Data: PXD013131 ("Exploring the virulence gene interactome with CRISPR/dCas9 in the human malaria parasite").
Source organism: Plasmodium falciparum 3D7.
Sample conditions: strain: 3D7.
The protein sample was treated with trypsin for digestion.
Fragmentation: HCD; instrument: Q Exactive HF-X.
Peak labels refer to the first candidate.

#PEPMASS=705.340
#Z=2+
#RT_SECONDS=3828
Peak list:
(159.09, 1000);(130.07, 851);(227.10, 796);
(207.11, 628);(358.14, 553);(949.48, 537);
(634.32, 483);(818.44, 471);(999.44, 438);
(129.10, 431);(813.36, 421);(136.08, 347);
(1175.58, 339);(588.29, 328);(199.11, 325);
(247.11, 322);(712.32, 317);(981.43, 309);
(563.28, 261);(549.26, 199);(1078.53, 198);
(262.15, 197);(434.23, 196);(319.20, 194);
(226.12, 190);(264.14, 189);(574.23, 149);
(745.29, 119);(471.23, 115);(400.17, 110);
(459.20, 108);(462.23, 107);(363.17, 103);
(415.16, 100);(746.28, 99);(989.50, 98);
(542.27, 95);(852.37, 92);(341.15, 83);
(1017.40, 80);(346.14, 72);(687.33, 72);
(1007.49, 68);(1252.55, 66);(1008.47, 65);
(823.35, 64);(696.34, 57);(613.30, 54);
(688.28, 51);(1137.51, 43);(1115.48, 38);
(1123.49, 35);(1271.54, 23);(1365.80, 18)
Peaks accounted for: 262.15 is y2; 462.23 is y4; 563.28 is y5; 634.32 is y6; 818.44 is y8; 949.48 is y9; 1078.53 is y10; 1175.58 is y11; 588.29 is y11++; 207.11 is a2; 696.34 is precursor-H2O++; 358.14 is int PEM; 471.23 is int PEML; 542.27 is int PEMLA; 613.30 is int PEMLAA
First choice: SFPEMLAATAESR
Certainty: 0.99
Other possibilities: nothing close
Mods: none; Elemental formula: C60H96N16O21S; Calculated monoisotopic mass: 1408.6657 Da; Share of listed intensity explained: 35%; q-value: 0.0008